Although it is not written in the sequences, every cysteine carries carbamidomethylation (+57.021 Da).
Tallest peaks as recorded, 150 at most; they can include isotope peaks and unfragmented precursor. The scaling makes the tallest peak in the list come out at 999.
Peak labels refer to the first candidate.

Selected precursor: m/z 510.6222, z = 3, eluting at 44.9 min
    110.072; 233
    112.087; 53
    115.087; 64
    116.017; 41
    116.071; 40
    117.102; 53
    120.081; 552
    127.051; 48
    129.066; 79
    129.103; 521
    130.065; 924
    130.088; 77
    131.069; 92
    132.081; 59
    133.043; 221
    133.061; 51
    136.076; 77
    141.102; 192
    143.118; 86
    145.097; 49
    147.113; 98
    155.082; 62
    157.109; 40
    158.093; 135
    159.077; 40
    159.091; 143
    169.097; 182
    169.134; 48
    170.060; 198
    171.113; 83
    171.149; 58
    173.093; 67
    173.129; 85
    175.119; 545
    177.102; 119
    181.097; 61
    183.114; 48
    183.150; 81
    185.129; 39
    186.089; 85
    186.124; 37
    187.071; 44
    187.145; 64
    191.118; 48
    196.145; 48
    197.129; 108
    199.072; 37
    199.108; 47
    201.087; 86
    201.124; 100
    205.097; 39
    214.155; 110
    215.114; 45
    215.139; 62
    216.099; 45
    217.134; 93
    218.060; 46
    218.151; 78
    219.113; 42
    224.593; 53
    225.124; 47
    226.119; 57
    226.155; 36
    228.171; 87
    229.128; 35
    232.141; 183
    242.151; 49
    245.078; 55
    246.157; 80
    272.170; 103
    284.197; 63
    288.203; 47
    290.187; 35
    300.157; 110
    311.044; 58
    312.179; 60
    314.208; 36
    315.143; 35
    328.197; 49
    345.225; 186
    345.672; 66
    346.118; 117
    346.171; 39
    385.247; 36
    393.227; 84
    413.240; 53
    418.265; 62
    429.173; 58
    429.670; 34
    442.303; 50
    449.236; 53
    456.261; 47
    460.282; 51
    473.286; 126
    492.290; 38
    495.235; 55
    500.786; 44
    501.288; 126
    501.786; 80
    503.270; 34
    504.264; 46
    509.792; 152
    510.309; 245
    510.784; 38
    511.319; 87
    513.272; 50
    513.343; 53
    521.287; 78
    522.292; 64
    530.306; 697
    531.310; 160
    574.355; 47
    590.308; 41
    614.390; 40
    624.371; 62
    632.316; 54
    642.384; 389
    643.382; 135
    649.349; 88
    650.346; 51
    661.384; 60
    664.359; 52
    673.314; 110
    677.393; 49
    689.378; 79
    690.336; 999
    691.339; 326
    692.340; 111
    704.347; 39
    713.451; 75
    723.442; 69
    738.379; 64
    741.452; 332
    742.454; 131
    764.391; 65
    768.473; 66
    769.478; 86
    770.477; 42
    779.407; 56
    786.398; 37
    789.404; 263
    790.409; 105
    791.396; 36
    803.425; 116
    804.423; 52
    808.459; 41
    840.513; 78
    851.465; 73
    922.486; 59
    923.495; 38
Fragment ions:
- 175.119: y1
- 232.141: y2
- 345.225: y3
- 473.286: y4
- 530.306: y5
- 690.336: y6
- 345.672: y6++
- 789.404: y7
- 442.303: b4
- 513.343: b5
- 642.384: b6
- 741.452: b7
- 840.513: b8
- 157.109: y1-H2O
- 158.093: y1-NH3
- 215.114: y2-NH3
- 328.197: y3-NH3
- 456.261: y4-NH3
- 673.314: y6-NH3
- 624.371: b6-H2O
- 723.442: b7-H2O
- 614.390: a6
- 284.197: int(LVA)
- 300.157: int(VAE)
- 314.208: int(TLV)
- 346.118: int(CGQ)
- 385.247: int(TLVA)
- 413.240: int(LVAE)
- 112.087: immonium R-NH3
- 133.043: immonium C(cam)
- 346.171: y6++ isotope
- 531.310: y5 isotope
- 643.382: b6 isotope
- 691.339: y6 isotope
- 692.340: y6 2nd isotope
- 742.454: b7 isotope
- 790.409: y7 isotope
Plausible peptides:
#1 KTLVAEVVCGQLGR (firm)
Mods: only the fixed ones
Elemental formula: C65H116N20O20S
Share of listed intensity explained: 39%
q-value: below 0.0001

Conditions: Taxonomy: Streptomyces peucetius subsp. caesius. Proteins were proteolysed with trypsin. These are HCD spectra acquired on Q Exactive HF.